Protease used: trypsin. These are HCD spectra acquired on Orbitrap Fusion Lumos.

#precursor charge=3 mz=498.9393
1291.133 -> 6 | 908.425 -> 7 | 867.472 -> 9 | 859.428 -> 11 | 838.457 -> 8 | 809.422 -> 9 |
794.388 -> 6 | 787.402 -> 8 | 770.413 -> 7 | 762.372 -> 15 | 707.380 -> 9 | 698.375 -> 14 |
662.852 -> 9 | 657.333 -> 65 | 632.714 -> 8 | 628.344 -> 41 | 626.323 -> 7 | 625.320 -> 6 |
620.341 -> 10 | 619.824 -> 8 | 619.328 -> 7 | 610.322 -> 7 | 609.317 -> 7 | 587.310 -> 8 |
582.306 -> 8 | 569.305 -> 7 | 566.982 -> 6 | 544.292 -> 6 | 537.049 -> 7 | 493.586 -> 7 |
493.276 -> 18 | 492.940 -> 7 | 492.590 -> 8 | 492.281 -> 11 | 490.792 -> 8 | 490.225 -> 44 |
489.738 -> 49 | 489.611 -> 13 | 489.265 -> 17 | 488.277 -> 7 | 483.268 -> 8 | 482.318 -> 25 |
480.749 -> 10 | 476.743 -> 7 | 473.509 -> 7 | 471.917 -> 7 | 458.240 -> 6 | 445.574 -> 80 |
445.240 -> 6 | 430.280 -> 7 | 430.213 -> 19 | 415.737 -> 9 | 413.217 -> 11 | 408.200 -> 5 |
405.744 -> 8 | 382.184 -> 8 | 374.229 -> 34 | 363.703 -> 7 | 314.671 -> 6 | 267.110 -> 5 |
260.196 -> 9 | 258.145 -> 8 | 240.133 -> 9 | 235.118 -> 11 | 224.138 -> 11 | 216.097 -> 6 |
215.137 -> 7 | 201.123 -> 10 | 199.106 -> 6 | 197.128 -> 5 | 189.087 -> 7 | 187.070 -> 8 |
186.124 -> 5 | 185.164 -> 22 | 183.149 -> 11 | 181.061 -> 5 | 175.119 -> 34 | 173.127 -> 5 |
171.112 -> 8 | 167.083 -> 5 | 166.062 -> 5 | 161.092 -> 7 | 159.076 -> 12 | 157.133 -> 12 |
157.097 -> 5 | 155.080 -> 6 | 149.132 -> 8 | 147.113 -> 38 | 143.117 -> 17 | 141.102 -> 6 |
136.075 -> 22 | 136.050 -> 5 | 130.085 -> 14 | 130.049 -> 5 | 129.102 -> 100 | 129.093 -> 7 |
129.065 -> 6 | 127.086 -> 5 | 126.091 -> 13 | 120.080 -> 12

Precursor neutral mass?
From (m/z − 1.00728) × 3 we get 1493.796 Da.

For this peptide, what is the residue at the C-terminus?
Lysine, K.

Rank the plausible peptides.
VAKGSQGPLPFHEK (99%)

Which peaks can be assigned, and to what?
y1-H2O	129.102
y5	657.333
b7	628.344
y1	147.113
a2	143.117
y13++	698.375
y1-NH3	130.085
imm F	120.080
y3	413.217
y7	867.472
y12++	662.852
b8-H2O	707.380
int PFH	382.184
b2	171.112
y2-H2O	258.145
b12++	610.322
parent-H2O+++	492.940
y6	770.413
b7++	314.671
b3-H2O++	141.102

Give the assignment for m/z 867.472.
m/z 867.472 corresponds to y7, i.e. the last 7 residues (PLPFHEK), charge 1+.

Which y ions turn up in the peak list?
y1, y3, y5, y6, y7, y12 and y13.

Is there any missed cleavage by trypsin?
1 missed, following K3.